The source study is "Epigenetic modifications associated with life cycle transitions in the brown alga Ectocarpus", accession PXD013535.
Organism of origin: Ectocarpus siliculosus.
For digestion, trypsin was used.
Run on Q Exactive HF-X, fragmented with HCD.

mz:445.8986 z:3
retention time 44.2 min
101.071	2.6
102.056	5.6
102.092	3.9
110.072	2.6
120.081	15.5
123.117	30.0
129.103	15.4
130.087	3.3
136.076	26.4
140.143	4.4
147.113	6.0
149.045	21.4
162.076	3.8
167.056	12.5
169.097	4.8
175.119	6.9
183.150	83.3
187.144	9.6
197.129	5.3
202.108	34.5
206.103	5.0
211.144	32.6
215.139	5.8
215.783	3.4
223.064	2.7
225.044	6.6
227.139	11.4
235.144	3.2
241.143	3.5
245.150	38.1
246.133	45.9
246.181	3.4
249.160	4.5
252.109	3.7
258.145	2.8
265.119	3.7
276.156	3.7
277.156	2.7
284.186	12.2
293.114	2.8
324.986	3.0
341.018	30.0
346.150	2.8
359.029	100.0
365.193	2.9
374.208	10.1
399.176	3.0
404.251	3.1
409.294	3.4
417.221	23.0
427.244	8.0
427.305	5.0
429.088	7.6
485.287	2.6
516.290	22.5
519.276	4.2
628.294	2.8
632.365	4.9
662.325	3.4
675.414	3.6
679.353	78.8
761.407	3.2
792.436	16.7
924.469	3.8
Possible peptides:
1. KLEAADFEADVK | about even
Observed mass: 1334.674 Da
Marked peaks: immonium F = 120.081, y1-18 = 129.103, y1 = 147.113, immonium E = 102.056, y2 = 246.181, y1-17 = 130.087
Probable second peptide in the scan: INHFTQIYELDKEK, 4+, precursor 445.23. Ions: y2 = 276.156, b3 = 365.193, y3 = 404.251, y4 = 519.276, y5 = 632.365, y6 = 761.407, y7 = 924.469